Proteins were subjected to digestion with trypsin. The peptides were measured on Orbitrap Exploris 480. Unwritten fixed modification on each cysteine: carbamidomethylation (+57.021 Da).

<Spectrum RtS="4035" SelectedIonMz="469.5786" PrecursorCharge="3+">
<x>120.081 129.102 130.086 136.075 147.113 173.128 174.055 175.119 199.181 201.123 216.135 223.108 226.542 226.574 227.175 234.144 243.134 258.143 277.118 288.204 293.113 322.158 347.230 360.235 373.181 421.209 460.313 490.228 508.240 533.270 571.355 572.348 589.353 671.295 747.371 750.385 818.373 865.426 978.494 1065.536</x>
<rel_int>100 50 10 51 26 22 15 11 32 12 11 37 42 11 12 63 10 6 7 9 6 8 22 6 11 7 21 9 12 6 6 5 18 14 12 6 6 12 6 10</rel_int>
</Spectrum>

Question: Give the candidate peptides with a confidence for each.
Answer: SYKEYFELISK
Conf.: 0.99
Could also be: none in contention

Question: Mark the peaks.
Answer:
  120.081 imm F
  129.102 y1-H2O
  130.086 y1-NH3
  136.075 imm Y
  147.113 y1
  173.128 internal IS-CO
  199.181 internal LI-CO
  201.123 internal IS
  216.135 y2-H2O
  223.108 a2
  227.175 internal LI
  234.144 y2
  243.134 internal EL
  258.143 internal KE
  277.118 internal FE
  293.113 internal EY
  347.230 y3
  421.209 internal YKE
  460.313 y4
  490.228 b4-H2O
  508.240 b4
  589.353 y5
  818.373 b6

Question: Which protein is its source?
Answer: protein-glutamate O-methyltransferase (CBS1_04440, A0ABX5QRG7), residues 68 to 78.

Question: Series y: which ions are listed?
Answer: y1, y2, y3, y4 and y5.